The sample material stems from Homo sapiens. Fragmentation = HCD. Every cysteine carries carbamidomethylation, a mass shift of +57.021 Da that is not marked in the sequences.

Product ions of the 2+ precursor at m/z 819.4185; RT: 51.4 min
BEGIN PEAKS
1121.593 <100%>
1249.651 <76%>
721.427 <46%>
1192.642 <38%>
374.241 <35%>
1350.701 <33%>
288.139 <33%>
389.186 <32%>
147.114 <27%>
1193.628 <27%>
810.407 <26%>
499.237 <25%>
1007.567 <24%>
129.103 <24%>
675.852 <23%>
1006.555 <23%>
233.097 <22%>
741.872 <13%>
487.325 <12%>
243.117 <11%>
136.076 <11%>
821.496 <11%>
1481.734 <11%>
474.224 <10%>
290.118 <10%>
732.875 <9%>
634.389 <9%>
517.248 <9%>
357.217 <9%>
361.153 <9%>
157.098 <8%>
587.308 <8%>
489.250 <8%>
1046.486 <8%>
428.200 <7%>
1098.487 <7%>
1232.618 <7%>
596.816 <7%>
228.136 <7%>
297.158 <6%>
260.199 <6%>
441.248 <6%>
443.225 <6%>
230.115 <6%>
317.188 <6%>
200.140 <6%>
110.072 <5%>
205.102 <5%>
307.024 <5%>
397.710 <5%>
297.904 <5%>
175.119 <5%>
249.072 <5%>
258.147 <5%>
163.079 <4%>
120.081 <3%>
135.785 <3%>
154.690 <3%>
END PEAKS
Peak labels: 147.114 y1, 260.199 y2, 374.241 y3, 487.325 y4, 634.389 y5, 721.427 y6, 1006.555 y9, 1121.593 y10, 1192.642 y11, 596.816 y11 2+, 1249.651 y12, 1350.701 y13, 675.852 y13 2+, 1481.734 y14, 157.098 b2, 288.139 b3, 389.186 b4, 517.248 b6, 357.217 y3-NH3, 1232.618 y12-NH3, 428.200 b5-H2O, 499.237 b6-H2O, 129.103 a2, 489.250 a6, 810.407 precursor-H2O 2+, 200.140 IN-CO internal, 205.102 MT-CO internal, 228.136 IN internal, 230.115 TGA internal, 233.097 MT internal, 290.118 MTG internal, 361.153 MTGA internal, 120.081 immonium F, 1007.567 y9 isotope
Interpretation: GVMTGAN[Deamidated]GEVSFINIK (99%)
Formula: C71H116N18O24S; Theoretical neutral mass: 1636.8131 Da; Matched intensity: 80%; Bond coverage: 12 of 15; Measured neutral mass: 1636.822 Da; Residues the ladder does not order: G1-V2, G8-V10